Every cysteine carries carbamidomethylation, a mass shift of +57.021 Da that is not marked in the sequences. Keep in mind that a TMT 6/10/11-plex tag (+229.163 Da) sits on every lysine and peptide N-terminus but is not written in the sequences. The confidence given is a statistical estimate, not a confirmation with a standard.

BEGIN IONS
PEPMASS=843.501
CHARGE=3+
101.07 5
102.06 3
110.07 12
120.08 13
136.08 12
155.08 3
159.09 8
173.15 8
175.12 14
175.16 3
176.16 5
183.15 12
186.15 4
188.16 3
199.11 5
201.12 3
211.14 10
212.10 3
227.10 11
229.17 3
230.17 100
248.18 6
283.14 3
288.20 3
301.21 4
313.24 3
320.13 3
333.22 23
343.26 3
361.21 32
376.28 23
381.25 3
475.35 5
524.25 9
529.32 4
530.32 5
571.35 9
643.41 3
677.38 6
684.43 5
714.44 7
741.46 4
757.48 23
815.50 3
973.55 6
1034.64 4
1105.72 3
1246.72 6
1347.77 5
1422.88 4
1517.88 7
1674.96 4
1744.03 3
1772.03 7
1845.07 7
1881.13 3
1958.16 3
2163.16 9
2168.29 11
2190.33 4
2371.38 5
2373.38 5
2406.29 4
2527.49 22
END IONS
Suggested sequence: MPLIGLGTWKSEPGQVK
Conf.: 99%
PTMs: only the fixed ones | Explained intensity: 52% | Cleavages seen: 9 of 16 | Organism: Homo sapiens | Order not shown by the fragments: P2-L3, G7-K10, S11-E12, P13-Q15
Peak annotations:
101.07 → imm Q
102.06 → imm E
159.09 → imm W
230.17 → whole tag
283.14 → int. PGQ
333.22 → a1
361.21 → b1
376.28 → y1
381.25 → int. PLIG
475.35 → y2
571.35 → b3
684.43 → b4
741.46 → b5
757.48 → y5
973.55 → y7
1674.96 → y11
1744.03 → a12
1772.03 → b12
1845.07 → y13
1958.16 → y14
2168.29 → y16

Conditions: Source organism: Homo sapiens. Sample details: strain: iPSC line with NKX2-1 GFP and SFTPC tdTomato reporters; material: iPSC-derived alveolar epithelial type 2 cells; genotype: doxycycline-inducible KRAS G12D in AAVS1; extract: whole proteome; tmt mix: doxycycline vs vehicle. Digested with trypsin. Acquired on Q Exactive HF-X. These are deconvoluted peaks, so an ion of higher charge, the precursor included, can appear at its 1+ m/z.